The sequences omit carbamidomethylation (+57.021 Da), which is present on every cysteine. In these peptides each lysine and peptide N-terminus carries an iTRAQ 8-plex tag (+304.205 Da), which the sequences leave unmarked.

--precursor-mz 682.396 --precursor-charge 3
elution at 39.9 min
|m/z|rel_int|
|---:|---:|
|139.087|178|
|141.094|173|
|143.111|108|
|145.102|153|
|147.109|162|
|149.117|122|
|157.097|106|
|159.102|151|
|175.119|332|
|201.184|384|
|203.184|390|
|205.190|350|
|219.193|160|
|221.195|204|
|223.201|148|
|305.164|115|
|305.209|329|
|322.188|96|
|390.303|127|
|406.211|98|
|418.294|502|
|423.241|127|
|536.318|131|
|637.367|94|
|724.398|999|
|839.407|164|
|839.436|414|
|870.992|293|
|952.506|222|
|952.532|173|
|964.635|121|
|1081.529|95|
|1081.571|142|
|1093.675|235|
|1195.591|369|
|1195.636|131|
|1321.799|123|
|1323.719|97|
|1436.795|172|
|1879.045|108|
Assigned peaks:
* 175.119 = y1
* 305.164 = y2-NH3
* 322.188 = y2
* 390.303 = a1
* 406.211 = y3-NH3
* 418.294 = b1
* 423.241 = y3
* 536.318 = y4
* 637.367 = y5
* 724.398 = y6
* 839.436 = y7
* 952.506 = y8
* 964.635 = b3
* 1081.571 = y9
* 1093.675 = b4
* 1195.591 = y10
* 1321.799 = b6
Rank 1: IKNEIDSTLTFR
Est. probability: 0.99
Modified residues: only the fixed ones; Chemical formula: C77[13C]14H153N23[15N]2O27; Calculated mass: 2044.1778 Da; Explained intensity: 49%; Bonds covered: 11 of 11; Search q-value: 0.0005; Species: Felis catus; Residues whose order the peaks leave open: none

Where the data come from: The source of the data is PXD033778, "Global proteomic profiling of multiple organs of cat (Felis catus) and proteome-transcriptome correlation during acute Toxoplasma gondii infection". In terms of species, the sample is from Felis catus. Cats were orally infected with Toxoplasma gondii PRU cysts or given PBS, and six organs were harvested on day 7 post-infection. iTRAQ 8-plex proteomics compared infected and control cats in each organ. enzyme=trypsin. For these measurements the instrument was TripleTOF 5600.